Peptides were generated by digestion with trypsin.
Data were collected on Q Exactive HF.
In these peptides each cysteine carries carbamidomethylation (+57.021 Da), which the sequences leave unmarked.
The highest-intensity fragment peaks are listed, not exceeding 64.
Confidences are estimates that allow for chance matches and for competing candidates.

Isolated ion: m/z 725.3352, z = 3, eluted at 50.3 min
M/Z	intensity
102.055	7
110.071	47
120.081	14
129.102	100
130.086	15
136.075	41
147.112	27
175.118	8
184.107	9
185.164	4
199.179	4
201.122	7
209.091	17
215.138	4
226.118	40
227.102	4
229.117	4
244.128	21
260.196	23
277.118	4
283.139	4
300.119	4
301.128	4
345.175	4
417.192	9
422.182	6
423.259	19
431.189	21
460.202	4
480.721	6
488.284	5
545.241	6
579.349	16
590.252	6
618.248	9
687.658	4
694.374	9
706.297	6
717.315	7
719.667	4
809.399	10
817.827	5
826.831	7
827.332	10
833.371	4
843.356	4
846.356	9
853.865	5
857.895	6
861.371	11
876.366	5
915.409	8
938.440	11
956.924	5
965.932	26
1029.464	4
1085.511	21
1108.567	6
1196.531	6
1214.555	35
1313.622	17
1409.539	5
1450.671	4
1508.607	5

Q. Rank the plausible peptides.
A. DKTDTYHVEFEDDGVYLK, 99%

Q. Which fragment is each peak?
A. y1 +K = 147.112, y2 +L = 260.196, y3 +Y = 423.259, y5 +GV = 579.349, y6 +D = 694.374, y7 +D = 809.399, y8 +E = 938.440, y9 +F = 1085.511, y10 +E = 1214.555, y11 +V = 1313.622, y12 +H = 1450.671, y14(2+) +TY = 857.895, y15(2+) +D = 915.409, y16(2+) +T = 965.932, b2 +DK = 244.128, b3 +T = 345.175, b4 +D = 460.202, b7 +TYH = 861.371, b7(2+) = 431.189, b8(2+) +V = 480.721, b9(2+) +E = 545.241, b14(2+) = 826.831, b15(2+) +V = 876.366, y1-18 = 129.102, y1-17 = 130.086, y10-18 = 1196.531, y16-18(2+) = 956.924, b2-18 = 226.118, b2-17 = 227.102, b6-18 = 706.297, b7-18 = 843.356, b7-18(2+) = 422.182, b14-18(2+) = 817.827, a7 = 833.371, VE-28 internal = 201.122, VE internal = 229.117, EF internal = 277.118, YH internal = 301.128, imm E = 102.055, imm H = 110.071, imm F = 120.081, imm Y = 136.075, b14(2+) M+1 = 827.332

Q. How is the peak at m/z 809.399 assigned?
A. The peak at m/z 809.399 is the ion y7, which here means the last 7 residues (DDGVYLK), charge 1+.

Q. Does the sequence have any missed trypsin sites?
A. 1, namely after K2.

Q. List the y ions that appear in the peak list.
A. y1, y2, y3, y5, y6, y7, y8, y9, y10, y11, y12, y14, y15 and y16.